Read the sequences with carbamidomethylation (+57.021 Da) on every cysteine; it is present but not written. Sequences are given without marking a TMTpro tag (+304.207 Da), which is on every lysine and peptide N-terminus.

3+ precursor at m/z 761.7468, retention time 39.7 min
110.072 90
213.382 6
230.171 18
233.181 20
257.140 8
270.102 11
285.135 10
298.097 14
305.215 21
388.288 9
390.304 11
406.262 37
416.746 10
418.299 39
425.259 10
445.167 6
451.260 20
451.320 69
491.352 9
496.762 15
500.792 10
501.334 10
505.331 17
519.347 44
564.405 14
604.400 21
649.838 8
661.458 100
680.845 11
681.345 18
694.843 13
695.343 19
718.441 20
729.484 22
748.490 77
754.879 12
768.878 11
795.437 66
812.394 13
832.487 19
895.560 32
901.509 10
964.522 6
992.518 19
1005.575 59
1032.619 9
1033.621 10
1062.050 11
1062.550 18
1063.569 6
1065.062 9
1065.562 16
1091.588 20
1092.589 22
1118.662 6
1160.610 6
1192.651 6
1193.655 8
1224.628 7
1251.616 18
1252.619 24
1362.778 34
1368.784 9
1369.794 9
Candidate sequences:
1. ISVNNCVCHFSPLK (99%)
Modifications: only the fixed ones
Calculated monoisotopic mass: 2282.2161 Da
Precursor error: +1.1 ppm
Measured neutral mass: 2282.219 Da
Cleavage: one end was not made by the enzyme
Order not shown by the fragments: none
Peak assignments: {"661.458": "y3", "110.072": "H immonium", "748.490": "y4", "451.320": "y1", "418.299": "b1", "895.560": "y5", "1252.619": "b8 iso1", "1092.589": "b7 iso1", "305.215": "cleaved tag", "604.400": "b3", "1091.588": "b7", "718.441": "b4", "832.487": "b5", "695.343": "b9^2+ iso1", "992.518": "b6", "1251.616": "b8", "505.331": "b2", "564.405": "y2", "298.097": "int CH", "694.843": "b9^2+", "270.102": "int CH-CO", "390.304": "a1", "285.135": "int HF", "1033.621": "y6 iso1", "1032.619": "y6", "257.140": "int HF-CO", "1193.655": "y7 iso1", "445.167": "int CHF", "964.522": "a6", "1192.651": "y7"}

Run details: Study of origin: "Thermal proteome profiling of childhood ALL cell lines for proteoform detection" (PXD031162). The sample is from Homo sapiens. Recorded for this sample: material: cells; health: childhood B cell precursor acute lymphoblastic leukemia; extract: soluble protein after heat treatment; fraction: 57. For digestion, trypsin was used. Run on Q Exactive HF, fragmented with HCD.